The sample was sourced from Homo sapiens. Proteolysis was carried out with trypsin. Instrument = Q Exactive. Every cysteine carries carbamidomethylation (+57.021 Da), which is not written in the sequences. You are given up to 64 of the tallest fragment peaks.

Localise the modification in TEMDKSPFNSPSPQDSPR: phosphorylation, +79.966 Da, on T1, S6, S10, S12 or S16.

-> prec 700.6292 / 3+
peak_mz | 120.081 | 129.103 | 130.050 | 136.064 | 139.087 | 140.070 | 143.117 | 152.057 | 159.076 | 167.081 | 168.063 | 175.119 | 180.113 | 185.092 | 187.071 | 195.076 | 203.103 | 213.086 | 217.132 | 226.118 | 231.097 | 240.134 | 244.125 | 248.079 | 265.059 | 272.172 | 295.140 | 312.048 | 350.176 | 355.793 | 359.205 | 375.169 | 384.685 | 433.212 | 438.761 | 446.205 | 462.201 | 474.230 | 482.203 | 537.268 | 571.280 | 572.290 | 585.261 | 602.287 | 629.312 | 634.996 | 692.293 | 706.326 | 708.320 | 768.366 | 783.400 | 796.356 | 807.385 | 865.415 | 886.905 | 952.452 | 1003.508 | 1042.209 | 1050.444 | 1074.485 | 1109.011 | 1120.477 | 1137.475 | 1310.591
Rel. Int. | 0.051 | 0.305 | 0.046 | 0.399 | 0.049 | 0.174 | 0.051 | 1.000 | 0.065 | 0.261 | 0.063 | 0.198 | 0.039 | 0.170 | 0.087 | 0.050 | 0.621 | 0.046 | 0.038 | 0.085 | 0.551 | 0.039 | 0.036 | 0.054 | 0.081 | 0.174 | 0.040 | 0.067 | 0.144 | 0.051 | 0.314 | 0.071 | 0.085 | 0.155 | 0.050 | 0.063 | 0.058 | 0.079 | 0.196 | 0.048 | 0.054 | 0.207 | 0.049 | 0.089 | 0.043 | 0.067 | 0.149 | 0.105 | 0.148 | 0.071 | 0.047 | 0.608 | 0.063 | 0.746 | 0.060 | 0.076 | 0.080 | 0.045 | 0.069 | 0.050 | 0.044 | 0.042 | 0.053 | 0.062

Evidence: y8(2+) at 482.203 and b10 at 1137.475. Fits S12. Does not fit S10. Checked against y6(2+) at 350.176, y3 at 359.205 and y5 at 602.287: S12 fits, no fit for S16. When tested against y8(2+) at 482.203, b6 at 692.293 and b9 at 1050.444, the placement at S12 holds and the placement at S6 does not. It is on S12, making the peptide TEMDKSPFNSPS[Phospho]PQDSPR.

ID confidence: very strong, 99%
Fragment ions: 865.42 y8-98, 203.10 a2, 231.10 b2, 359.21 y3, 167.08 internal-SP-18, 175.12 y1, 482.20 y8(2+), 272.17 y2, 185.09 internal-SP, 433.21 y8-98(2+), 692.29 b6, 350.18 y6(2+), 602.29 y5, 226.12 internal-PQ, 384.69 y7-98(2+), 265.06 internal-PS[Phospho], 474.23 y4, 952.45 y9-98, 375.17 internal-MDK, 768.37 y7-98, 1050.44 b9, 446.21 internal-SPFN, 1310.59 y12-98, 462.20 internal-MDKS, 1137.48 b10, 120.08 immonium F, 585.26 y5-17, 213.09 b2-18, 1120.48 b10-17